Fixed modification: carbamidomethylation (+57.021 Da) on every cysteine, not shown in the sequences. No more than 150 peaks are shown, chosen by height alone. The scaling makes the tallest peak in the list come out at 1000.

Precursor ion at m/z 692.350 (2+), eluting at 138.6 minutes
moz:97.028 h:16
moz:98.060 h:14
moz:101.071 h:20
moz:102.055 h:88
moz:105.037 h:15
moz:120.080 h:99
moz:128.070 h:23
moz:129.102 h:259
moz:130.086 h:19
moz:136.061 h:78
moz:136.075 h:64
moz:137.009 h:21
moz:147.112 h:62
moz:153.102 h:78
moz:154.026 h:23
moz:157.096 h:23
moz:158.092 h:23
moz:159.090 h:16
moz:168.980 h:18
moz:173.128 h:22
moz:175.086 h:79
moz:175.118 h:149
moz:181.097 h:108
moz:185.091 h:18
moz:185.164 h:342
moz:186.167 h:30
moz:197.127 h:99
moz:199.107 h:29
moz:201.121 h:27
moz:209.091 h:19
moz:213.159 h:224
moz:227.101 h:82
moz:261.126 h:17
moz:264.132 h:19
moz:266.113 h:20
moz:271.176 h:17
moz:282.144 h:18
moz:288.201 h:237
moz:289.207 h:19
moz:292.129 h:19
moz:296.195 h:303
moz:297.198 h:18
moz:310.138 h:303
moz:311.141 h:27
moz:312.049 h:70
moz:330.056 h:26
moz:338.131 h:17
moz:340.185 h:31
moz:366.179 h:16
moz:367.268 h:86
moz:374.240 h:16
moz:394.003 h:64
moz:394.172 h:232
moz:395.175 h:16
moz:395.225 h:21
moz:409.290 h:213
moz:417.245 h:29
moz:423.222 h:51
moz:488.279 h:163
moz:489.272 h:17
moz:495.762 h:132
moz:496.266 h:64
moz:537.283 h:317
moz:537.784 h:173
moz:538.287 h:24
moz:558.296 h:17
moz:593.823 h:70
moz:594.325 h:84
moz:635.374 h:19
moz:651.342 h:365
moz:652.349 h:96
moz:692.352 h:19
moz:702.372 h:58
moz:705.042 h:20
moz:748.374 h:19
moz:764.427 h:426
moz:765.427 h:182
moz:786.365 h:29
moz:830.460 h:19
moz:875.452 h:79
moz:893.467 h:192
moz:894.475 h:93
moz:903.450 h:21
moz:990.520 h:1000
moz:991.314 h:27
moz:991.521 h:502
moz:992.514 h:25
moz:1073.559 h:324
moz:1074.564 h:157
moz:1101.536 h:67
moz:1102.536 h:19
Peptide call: VLT(ph)PELYAELR [high]
Intensity explained: 72%
Matched peaks: 102.055 = imm E, 136.075 = imm Y, 158.092 = y1-NH3, 175.118 = y1, 185.164 = a2, 186.167 = a2 13C, 199.107 = int(PE-CO), 209.091 = int(PE-H2O), 213.159 = b2, 227.101 = int(PE), 271.176 = y2-NH3, 288.201 = y2, 289.207 = y2 13C, 296.195 = b3-H3PO4, 297.198 = b3-H3PO4 13C, 340.185 = int(PEL), 366.179 = a3, 394.172 = b3, 395.175 = b3 13C, 417.245 = y3, 488.279 = y4, 495.762 = y8^2, 496.266 = y8^2 13C, 537.283 = y9-H3PO4^2, 537.784 = y9-H3PO4^2 13C, 538.287 = y9-H3PO4^2 13C2, 593.823 = y10-H3PO4^2, 594.325 = y10-H3PO4^2 13C, 635.374 = b6-H3PO4, 651.342 = y5, 652.349 = y5 13C, 764.427 = y6, 765.427 = y6 13C, 875.452 = y7-H2O, 893.467 = y7, 894.475 = y7 13C, 990.520 = y8, 991.521 = y8 13C, 1073.559 = y9-H3PO4, 1074.564 = y9-H3PO4 13C

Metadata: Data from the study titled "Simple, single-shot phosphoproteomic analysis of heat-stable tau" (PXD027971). The study's record names Macaca mulatta and Rattus norvegicus. Sample conditions: material: dorsolateral prefrontal cortex; time: 15.5 years of age; age group: young; extract: heat-stable fraction, TiO2 phosphopeptide enrichment. Enzyme used for proteolysis: trypsin. Acquisition was done on Q Exactive.